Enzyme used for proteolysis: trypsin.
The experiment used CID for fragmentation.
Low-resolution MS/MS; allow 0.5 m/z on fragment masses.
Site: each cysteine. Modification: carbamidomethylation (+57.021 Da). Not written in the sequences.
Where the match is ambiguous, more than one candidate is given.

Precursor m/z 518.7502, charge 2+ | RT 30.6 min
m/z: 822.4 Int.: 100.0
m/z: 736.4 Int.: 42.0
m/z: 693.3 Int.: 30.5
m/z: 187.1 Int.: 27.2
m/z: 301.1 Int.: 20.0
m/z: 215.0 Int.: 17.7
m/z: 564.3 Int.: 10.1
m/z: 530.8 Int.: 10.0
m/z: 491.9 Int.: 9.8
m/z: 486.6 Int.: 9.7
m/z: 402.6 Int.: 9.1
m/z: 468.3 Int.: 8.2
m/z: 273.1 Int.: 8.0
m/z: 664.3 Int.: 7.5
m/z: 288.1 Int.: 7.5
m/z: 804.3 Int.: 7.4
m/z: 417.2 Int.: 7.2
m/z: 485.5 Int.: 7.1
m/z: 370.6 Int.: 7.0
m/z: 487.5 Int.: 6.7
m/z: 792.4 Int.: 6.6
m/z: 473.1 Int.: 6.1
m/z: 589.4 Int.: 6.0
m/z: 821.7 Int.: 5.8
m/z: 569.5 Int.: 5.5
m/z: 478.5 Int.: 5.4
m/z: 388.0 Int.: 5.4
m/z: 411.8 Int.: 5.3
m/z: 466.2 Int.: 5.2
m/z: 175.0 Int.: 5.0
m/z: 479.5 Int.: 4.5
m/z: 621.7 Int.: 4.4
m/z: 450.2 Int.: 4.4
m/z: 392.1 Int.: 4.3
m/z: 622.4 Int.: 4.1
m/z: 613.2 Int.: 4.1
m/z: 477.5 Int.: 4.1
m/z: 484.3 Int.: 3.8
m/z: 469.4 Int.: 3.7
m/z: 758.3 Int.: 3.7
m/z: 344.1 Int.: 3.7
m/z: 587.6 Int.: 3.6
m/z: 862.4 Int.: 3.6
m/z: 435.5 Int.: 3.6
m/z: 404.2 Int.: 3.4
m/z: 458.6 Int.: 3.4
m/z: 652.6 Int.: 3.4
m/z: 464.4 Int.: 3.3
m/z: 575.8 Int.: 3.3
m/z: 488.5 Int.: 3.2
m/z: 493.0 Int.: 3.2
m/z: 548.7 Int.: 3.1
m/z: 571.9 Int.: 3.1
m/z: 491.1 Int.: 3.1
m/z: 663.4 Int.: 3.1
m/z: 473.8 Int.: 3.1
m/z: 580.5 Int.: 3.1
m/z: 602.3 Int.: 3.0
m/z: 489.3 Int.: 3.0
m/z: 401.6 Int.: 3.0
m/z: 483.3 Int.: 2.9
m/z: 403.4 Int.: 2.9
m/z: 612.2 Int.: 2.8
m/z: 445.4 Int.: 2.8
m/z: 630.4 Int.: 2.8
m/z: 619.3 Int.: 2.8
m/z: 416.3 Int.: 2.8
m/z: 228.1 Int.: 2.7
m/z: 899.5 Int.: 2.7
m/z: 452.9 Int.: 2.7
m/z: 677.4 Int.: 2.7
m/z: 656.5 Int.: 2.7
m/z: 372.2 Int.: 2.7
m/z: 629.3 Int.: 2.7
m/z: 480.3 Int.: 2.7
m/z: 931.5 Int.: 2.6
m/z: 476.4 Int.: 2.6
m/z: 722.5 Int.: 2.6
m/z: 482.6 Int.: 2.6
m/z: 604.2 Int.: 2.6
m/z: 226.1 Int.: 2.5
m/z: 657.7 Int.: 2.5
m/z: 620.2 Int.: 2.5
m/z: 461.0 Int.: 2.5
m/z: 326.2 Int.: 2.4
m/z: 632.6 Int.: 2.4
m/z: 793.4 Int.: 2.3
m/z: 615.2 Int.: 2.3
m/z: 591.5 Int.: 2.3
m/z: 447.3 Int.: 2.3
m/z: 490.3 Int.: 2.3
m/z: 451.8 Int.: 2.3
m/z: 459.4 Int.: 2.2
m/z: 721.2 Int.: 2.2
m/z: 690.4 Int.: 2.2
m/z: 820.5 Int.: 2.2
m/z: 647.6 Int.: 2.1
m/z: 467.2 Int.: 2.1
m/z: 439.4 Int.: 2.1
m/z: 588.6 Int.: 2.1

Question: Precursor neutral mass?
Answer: From (m/z − 1.00728) × 2 we get 1035.486 Da.

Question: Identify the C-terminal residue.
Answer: Arginine, written R.

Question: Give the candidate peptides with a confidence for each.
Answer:
1. TLEEM[+15.9949]ELR: 99%

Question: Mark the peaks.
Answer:
  175.0 y1
  187.1 a2
  215.0 b2
  288.1 y2
  326.2 b3-H2O
  344.1 b3
  402.6 y6-H2O++
  417.2 y3
  468.3 y7++
  473.1 b4
  564.3 y4
  693.3 y5
  804.3 y6-H2O
  822.4 y6
  862.4 b7

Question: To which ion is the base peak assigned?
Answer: Ion: y6. m/z: 822.4. Corresponds to the last 6 residues (EEMELR), charge 1+.